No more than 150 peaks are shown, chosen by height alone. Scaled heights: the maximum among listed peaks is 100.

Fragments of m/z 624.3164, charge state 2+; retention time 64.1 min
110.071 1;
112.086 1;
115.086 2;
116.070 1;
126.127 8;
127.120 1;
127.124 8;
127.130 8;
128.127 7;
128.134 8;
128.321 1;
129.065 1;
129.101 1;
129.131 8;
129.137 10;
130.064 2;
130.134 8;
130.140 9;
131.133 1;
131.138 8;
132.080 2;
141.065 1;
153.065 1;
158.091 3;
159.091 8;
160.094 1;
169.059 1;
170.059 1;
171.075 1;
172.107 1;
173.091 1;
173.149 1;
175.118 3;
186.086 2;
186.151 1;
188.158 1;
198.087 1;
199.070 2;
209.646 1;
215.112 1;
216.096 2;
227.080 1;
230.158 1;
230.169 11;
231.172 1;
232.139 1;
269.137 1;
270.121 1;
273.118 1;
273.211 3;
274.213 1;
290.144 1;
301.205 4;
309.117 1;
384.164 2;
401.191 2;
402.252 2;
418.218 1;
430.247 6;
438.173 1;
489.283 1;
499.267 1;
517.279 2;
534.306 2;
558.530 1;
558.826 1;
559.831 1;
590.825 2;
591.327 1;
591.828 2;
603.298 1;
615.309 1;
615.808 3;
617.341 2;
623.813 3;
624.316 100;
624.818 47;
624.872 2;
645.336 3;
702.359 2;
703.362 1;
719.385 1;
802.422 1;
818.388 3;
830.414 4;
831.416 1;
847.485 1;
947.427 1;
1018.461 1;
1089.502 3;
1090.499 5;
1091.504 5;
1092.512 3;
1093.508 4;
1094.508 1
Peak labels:
175.118: y1
232.139: y2
418.218: y3
603.298: y5
818.388: y7
947.427: y8
301.205: b1
430.247: b2
517.279: b3
645.336: b4
702.359: b5
830.414: b6
158.091: y1-17
215.112: y2-17
401.191: y3-17
499.267: b3-18
273.211: a1
402.252: a2
489.283: a3
617.341: a4
802.422: a6
615.309: precursor-18^2
615.808: precursor-17^2
624.316: precursor^2
186.086: internal-QG
198.087: internal-SQ-18
216.096: internal-SQ
273.118: internal-SQG
112.086: R-17 immonium
159.091: W immonium
230.169: tag ion
126.127: tag reporter
127.120: tag reporter
127.124: tag reporter
127.130: tag reporter
128.127: tag reporter
128.134: tag reporter
129.131: tag reporter
129.137: tag reporter
130.134: tag reporter
130.140: tag reporter
131.133: tag reporter
131.138: tag reporter
160.094: W immonium isotope
231.172: tag ion isotope
274.213: a1 isotope
624.818: precursor^2 isotope
703.362: b5 isotope
831.416: b6 isotope
Putative peptide: (tmt)-AESQGQWGR
Match probability: 0.99
Chemical formula: C50[13C]4H83N16[15N]O17; Calculated mass: 1246.6257 Da; Mass error: -6.0 ppm; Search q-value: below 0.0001; Source protein: 7-dehydrocholesterol reductase (Dhcr7, Q9Z2Z8); Protein positions: 19-27; Order not fixed by the main ion series: none

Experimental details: The study covers Mus musculus and Rattus norvegicus. Peptides were produced with trypsin as the protease. Mass spectrometer used: Q Exactive HF.